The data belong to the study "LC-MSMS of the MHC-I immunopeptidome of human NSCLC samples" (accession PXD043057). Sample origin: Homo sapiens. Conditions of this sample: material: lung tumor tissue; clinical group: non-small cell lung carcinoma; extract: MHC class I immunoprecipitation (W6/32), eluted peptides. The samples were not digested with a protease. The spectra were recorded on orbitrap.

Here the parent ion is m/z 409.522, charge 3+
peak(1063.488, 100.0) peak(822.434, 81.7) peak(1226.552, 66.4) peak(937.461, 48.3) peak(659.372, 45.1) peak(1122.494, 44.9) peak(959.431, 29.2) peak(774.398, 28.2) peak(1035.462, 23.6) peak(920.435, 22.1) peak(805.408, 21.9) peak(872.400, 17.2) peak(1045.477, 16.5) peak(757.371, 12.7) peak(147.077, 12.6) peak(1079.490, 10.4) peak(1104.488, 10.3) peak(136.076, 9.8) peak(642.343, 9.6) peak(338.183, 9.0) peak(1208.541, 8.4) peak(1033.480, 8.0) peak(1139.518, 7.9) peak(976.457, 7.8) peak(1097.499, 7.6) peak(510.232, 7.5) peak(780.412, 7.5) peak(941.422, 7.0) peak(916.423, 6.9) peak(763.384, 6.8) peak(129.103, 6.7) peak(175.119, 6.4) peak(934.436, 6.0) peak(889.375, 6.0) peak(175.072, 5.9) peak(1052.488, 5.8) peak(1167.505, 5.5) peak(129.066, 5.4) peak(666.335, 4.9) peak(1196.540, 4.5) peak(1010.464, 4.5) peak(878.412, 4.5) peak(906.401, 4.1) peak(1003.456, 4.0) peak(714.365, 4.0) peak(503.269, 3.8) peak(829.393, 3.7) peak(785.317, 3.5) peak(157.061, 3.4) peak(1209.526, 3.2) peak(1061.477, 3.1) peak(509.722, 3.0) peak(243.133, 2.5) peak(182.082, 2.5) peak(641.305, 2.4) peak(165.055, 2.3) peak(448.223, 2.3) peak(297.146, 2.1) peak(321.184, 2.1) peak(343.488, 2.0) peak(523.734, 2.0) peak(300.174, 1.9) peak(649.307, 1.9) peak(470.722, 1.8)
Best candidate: SSDDRRGDRY (99%)
Mods: none | Elemental formula: C47H75N19O20 | Backbone bonds with an ion: 8 of 9 | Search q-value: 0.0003 | Protein: RNA-binding protein 5 (RBM5, P52756) | Position in protein: 42-51 | Neutral mass: 1225.544 Da | Order taken from the database: G7-D8
Fragment assignments:
822.434: y6
1226.552: parent
937.461: y7
1122.494: y9-17
1035.462: y8-17
920.435: y7-17
805.408: y6-17
1045.477: b9
147.077: a2
136.076: imm Y
338.183: y2
1139.518: y9
510.232: y4
889.375: b8
175.072: b2
1052.488: y8
666.335: y5
157.061: b2-18
182.082: y1
649.307: y5-17